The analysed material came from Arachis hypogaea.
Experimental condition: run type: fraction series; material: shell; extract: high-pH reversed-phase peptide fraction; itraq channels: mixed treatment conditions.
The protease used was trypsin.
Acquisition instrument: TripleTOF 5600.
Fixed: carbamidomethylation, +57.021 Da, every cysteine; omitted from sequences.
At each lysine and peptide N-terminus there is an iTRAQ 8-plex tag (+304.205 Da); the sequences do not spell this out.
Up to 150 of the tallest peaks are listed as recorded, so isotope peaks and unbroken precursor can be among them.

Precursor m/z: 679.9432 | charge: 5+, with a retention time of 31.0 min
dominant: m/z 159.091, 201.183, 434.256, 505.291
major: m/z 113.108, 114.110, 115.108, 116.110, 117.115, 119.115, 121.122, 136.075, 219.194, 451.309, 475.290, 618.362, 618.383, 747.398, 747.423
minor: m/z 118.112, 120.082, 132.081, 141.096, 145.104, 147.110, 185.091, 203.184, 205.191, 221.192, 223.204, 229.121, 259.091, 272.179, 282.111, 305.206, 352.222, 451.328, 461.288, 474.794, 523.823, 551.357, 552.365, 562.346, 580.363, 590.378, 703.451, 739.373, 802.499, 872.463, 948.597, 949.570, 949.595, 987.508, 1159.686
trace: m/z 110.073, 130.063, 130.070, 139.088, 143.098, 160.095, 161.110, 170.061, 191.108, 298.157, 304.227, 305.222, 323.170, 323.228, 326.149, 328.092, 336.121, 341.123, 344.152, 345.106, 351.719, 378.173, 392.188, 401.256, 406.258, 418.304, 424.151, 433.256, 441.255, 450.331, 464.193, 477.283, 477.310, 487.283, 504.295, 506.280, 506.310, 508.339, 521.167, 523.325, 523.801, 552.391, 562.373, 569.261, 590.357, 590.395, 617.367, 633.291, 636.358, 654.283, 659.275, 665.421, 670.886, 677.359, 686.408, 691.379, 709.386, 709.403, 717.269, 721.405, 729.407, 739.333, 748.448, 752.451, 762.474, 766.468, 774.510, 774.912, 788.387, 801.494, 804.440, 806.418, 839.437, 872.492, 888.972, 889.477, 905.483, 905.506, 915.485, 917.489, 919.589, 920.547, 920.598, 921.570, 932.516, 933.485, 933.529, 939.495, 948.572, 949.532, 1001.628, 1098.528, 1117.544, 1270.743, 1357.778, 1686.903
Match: EALEWLDDNQTVEKEDYEEK [99%]
Formula: C128[13C]21H231N34[15N]3O52
Calculated monoisotopic mass: 3394.7184 Da
Mass error: -11.4 ppm
Matched intensity: 42%
Bond coverage: 13 of 19
Observed mass: 3394.680 Da
Fragment annotation:
* 580.363 = y2
* 709.403 = y3
* 872.463 = y4
* 987.508 = y5
* 774.912 = y7++
* 839.437 = y8++
* 888.972 = y9++
* 939.495 = y10++
* 434.256 = b1
* 505.291 = b2
* 618.383 = b3
* 747.423 = b4
* 933.485 = b5
* 562.346 = y2-H2O
* 691.379 = y3-H2O
* 1098.528 = y6-H2O
* 487.283 = b2-H2O
* 729.407 = b4-H2O
* 915.485 = b5-H2O
* 406.258 = a1
* 590.378 = a3
* 905.506 = a5
* 345.106 = int(DDN)
* 806.418 = int(EKED)
* 136.075 = imm. Y
* 159.091 = imm. W
* 113.108 = reporter ion
* 114.110 = reporter ion
* 115.108 = reporter ion
* 116.110 = reporter ion
* 117.115 = reporter ion
* 118.112 = reporter ion
* 119.115 = reporter ion
* 121.122 = reporter ion
* 160.095 = imm. W isotope
* 889.477 = y9++ isotope